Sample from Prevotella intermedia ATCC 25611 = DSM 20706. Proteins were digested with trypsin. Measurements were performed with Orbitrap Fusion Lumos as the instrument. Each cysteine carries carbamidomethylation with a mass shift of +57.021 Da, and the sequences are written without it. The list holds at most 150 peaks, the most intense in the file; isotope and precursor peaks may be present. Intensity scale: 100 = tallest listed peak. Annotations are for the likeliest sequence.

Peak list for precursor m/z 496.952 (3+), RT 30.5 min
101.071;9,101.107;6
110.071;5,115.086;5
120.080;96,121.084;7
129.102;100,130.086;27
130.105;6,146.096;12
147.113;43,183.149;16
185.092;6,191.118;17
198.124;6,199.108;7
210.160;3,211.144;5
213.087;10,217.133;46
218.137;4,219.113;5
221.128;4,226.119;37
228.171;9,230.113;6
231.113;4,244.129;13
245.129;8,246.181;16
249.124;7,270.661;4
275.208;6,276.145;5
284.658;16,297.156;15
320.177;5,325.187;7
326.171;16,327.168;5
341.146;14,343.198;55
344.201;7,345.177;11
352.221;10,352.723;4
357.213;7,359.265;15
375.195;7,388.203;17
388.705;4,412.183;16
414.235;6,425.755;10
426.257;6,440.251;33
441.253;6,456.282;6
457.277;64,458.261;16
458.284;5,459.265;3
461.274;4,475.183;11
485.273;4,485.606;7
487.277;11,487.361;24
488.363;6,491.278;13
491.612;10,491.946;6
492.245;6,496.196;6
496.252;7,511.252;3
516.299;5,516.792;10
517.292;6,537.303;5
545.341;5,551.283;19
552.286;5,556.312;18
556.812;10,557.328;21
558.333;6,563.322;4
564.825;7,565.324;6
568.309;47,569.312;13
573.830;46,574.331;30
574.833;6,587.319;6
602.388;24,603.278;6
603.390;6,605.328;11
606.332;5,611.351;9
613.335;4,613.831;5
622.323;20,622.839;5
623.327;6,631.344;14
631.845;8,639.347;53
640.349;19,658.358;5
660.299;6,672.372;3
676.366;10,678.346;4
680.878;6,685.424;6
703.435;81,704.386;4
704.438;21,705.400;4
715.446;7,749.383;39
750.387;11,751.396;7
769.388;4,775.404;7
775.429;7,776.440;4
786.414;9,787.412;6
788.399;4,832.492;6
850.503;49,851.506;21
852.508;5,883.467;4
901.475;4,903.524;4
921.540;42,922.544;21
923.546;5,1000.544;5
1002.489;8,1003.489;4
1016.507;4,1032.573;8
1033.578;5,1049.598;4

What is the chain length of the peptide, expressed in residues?
It has 13 residues.

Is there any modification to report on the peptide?
No, none to report.

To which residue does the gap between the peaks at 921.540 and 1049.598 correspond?
gap=128.058; residue=glutamine (Q); residue mass=128.059

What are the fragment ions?
147.113 -> y1+, 246.181 -> y2+, 359.265 -> y3+, 487.361 -> y4+, 602.388 -> y5+, 703.435 -> y6+, 352.221 -> y6++, 850.503 -> y7+, 425.755 -> y7++, 921.540 -> y8+, 461.274 -> y8++, 1049.598 -> y9+, 573.830 -> y10++, 631.344 -> y11++, 680.878 -> y12++, 228.171 -> b2+, 343.198 -> b3+, 440.251 -> b4+, 568.309 -> b5+, 284.658 -> b5++, 639.347 -> b6+, 320.177 -> b6++, 786.414 -> b7+, 1002.489 -> b9+, 129.102 -> y1-H2O+, 130.086 -> y1-NH3+, 685.424 -> y6-H2O+, 832.492 -> y7-H2O+, 903.524 -> y8-H2O+, 1032.573 -> y9-NH3+, 516.299 -> y9-H2O++, 516.792 -> y9-NH3++, 564.825 -> y10-H2O++, 210.160 -> b2-H2O+, 211.144 -> b2-NH3+, 325.187 -> b3-H2O+, 326.171 -> b3-NH3+, 551.283 -> b5-NH3+, 276.145 -> b5-NH3++, 622.323 -> b6-NH3+, 769.388 -> b7-NH3+, 613.335 -> b11-H2O++, 101.107 -> a1+, 611.351 -> a6+, 491.278 -> precursor-NH3+++, 185.092 -> int(DP-CO), 191.118 -> int(AF-CO), 198.124 -> int(PQ-CO), 213.087 -> int(DP), 219.113 -> int(AF), 221.128 -> int(FT-CO), 226.119 -> int(PQ), 231.113 -> int(FT-H2O), 244.129 -> int(DK), 249.124 -> int(FT), 297.156 -> int(PQA), 327.168 -> int(TDK-H2O), 341.146 -> int(DPQ), 345.177 -> int(TDK), 357.213 -> int(DKL), 412.183 -> int(DPQA), 456.282 -> int(DKLV), 458.261 -> int(TDKL), 492.245 -> int(FTDK), 660.299 -> int(PQAFTD), 101.071 -> imm(Q), 120.080 -> imm(F), 121.084 -> imm(F) iso1, 130.105 -> y1-H2O+ iso1, 344.201 -> b3+ iso1, 352.723 -> y6++ iso1, 426.257 -> y7++ iso1, 441.253 -> b4+ iso1, 459.265 -> int(TDKL) iso1, 488.363 -> y4+ iso1, 491.612 -> precursor-NH3+++ iso1, 491.946 -> precursor-NH3+++ iso2, 517.292 -> y9-NH3++ iso1, 552.286 -> b5-NH3+ iso1, 565.324 -> y10-H2O++ iso1, 569.312 -> b5+ iso1, 574.331 -> y10++ iso1, 574.833 -> y10++ iso2, 603.390 -> y5+ iso1, 613.831 -> b11-H2O++ iso1, 623.327 -> b6-NH3+ iso1, 631.845 -> y11++ iso1, 640.349 -> b6+ iso1, 704.438 -> y6+ iso1, 787.412 -> b7+ iso1, 851.506 -> y7+ iso1, 852.508 -> y7+ iso2, 922.544 -> y8+ iso1, 923.546 -> y8+ iso2, 1003.489 -> b9+ iso1, 1033.578 -> y9-NH3+ iso1

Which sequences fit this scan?
KVDPQAFTDKLVK 99%